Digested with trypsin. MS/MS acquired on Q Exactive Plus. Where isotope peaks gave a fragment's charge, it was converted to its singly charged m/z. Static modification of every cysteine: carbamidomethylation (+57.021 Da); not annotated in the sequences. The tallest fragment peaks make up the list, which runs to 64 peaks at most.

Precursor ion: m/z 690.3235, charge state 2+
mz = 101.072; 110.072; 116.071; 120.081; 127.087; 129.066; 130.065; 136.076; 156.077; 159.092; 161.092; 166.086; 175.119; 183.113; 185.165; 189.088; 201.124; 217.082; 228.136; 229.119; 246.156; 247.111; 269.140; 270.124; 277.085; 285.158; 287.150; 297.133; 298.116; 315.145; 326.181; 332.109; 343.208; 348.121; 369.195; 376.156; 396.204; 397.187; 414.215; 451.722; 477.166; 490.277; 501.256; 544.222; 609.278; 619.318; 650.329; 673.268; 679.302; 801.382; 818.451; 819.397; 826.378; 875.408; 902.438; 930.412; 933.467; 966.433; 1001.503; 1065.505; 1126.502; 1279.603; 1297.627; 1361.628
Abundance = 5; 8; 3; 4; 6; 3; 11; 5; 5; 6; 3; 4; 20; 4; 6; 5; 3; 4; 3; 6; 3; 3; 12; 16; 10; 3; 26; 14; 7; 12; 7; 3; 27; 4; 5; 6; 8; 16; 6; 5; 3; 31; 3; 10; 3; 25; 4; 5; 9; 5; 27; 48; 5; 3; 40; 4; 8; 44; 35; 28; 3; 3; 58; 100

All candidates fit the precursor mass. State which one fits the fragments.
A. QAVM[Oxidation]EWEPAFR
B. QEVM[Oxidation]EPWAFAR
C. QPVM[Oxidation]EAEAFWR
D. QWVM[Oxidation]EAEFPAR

Best fit: D

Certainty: 99%
Explained peaks:
y1	175.119
y2	246.156
y3	343.208
y4	490.277
y5	619.318
y7	819.397
y8	966.433
y9	1065.505
b2	315.145
b3	414.215
y3-NH3	326.181
y7-H2O	801.382
y8-CH4SO	902.438
y9-CH4SO	1001.503
b2-H2O	297.133
b2-NH3	298.116
b3-H2O	396.204
b3-NH3	397.187
b4-NH3	544.222
b5-NH3	673.268
b7-CH4SO	826.378
a1	101.072
a2	287.150
internal-VM[Oxidation]	247.111
internal-M[Oxidation]E	277.085
internal-M[Oxidation]EA	348.121
internal-VM[Oxidation]E	376.156
internal-M[Oxidation]EAE	477.166
F immonium	120.081
W immonium	159.092